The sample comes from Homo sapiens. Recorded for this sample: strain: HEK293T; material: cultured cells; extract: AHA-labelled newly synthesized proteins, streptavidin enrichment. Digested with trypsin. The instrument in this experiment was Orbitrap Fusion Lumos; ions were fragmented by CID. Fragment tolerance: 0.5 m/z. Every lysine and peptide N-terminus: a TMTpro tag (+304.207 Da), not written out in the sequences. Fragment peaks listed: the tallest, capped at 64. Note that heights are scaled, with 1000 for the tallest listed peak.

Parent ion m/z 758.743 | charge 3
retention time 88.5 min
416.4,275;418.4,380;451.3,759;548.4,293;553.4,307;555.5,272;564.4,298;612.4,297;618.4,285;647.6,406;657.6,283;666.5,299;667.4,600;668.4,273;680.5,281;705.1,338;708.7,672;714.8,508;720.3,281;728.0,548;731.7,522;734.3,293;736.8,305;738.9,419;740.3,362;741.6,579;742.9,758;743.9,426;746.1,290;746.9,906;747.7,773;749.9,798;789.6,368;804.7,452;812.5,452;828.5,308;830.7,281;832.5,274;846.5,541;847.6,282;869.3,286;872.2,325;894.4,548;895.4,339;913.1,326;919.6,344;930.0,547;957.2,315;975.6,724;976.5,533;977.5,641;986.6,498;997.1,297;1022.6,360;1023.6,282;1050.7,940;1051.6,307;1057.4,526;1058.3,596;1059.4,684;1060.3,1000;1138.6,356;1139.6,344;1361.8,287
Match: LAELDEYLQ(+0.98)NLNHIQR [weak] / LAELDEYLQN(+0.98)LNHIQR [weak] / LAELDEYLQNLN(+0.98)HIQR [very weak]
The peaks do not settle the modification site.
Taxon: Homo sapiens
Interpreted peaks (first sequence):
416.4,275 y3;418.4,380 b1;451.3,759 n/a;548.4,293 n/a;553.4,307 y4;555.5,272 n/a;564.4,298 n/a;612.4,297 n/a;618.4,285 b3;647.6,406 n/a;657.6,283 n/a;666.5,299 n/a;667.4,600 y5;668.4,273 y5 M+1;680.5,281 n/a;705.1,338 n/a;708.7,672 n/a;714.8,508 y11^2;720.3,281 n/a;728.0,548 n/a;731.7,522 n/a;734.3,293 n/a;736.8,305 n/a;738.9,419 n/a;740.3,362 n/a;741.6,579 n/a;742.9,758 n/a;743.9,426 n/a;746.1,290 n/a;746.9,906 n/a;747.7,773 n/a;749.9,798 n/a;789.6,368 n/a;804.7,452 b11^2;812.5,452 n/a;828.5,308 n/a;830.7,281 n/a;832.5,274 n/a;846.5,541 b5;847.6,282 b5 M+1;869.3,286 n/a;872.2,325 n/a;894.4,548 y7;895.4,339 y7 M+1;913.1,326 n/a;919.6,344 n/a;930.0,547 b13^2;957.2,315 n/a;975.6,724 b6;976.5,533 b6 M+1;977.5,641 n/a;986.6,498 b14^2;997.1,297 n/a;1022.6,360 n/a;1023.6,282 n/a;1050.7,940 b15^2;1051.6,307 n/a;1057.4,526 n/a;1058.3,596 n/a;1059.4,684 n/a;1060.3,1000 n/a;1138.6,356 b7;1139.6,344 n/a;1361.8,287 n/a